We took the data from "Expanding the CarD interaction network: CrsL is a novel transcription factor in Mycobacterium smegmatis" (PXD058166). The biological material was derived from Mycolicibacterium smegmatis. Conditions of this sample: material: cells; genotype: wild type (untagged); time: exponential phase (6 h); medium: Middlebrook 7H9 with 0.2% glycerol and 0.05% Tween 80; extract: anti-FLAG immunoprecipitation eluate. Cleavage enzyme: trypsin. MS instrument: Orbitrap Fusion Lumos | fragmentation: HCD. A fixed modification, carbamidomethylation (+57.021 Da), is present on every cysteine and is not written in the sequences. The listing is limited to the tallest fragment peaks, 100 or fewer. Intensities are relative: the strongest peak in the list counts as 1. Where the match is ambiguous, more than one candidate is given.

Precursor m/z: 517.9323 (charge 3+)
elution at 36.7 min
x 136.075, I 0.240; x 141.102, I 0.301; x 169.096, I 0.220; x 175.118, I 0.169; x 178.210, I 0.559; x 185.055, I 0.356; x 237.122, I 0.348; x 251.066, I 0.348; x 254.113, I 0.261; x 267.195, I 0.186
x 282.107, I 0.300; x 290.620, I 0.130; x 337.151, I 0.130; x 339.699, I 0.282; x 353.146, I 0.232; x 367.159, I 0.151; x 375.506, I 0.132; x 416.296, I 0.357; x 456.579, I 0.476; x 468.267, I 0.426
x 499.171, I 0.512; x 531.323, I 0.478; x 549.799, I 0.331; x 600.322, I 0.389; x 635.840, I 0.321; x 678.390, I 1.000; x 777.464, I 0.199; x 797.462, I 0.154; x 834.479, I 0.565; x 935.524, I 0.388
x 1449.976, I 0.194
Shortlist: {"SN(-17.03)PATYTGVFDKIR": "medium"}
Fragment matches: 136.075 [immonium Y], 141.102 [PA-CO internal], 169.096 [PA internal], 175.118 [y1], 185.055 [b2], 254.113 [a3], 282.107 [b3], 339.699 [y5++], 353.146 [b4], 367.159 [N(-17.03)PAT internal], 416.296 [y3], 456.579 [y12+++], 468.267 [y8++], 531.323 [y4], 549.799 [y9++], 600.322 [y10++], 635.840 [y11++], 678.390 [y5], 777.464 [y6], 834.479 [y7], 935.524 [y8]